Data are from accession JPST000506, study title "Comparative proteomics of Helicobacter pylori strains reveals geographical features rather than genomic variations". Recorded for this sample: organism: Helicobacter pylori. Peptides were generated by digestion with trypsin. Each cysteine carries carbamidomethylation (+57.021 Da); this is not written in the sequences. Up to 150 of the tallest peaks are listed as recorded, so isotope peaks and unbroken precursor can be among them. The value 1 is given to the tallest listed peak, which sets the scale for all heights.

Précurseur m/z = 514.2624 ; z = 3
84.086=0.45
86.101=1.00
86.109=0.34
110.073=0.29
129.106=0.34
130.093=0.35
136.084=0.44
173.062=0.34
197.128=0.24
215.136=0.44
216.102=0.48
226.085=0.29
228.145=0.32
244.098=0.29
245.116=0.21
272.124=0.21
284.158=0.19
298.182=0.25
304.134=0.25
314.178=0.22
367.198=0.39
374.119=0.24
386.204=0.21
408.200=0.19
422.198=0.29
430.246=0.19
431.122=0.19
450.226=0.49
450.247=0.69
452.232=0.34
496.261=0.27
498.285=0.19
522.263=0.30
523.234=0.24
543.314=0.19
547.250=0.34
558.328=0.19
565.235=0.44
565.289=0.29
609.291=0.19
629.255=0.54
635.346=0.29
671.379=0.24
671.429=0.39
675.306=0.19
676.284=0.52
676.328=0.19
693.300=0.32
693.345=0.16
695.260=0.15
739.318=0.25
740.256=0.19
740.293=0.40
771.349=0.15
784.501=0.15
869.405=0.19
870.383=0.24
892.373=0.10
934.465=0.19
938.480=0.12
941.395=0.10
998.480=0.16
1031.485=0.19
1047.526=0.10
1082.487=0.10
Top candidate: LTTNLGALQDM(+15.99)GYK
Chance of being right: 90%
Formula: C66H109N17O23S
Precursor mass error: +3.3 ppm
Backbone bonds with an ion: 6 of 13
Protein match: Phosphogluconate dehydratase (edd, P56111)
Organism: Helicobacter pylori
Neutral mass: 1539.765 Da
Matched peaks: 129.106 is y1-H2O, 197.128 is b2-H2O, 215.136 is b2, 298.182 is b3-H2O, 367.198 is y3, 386.204 is int. TNLG, 430.246 is b4, 543.314 is b5, 547.250 is y10-H2O++, 629.255 is y5, 671.379 is b7, 739.318 is y6-H2O, 740.293 is y6-NH3, 870.383 is y7, 934.465 is y9-CH4SO, 998.480 is y9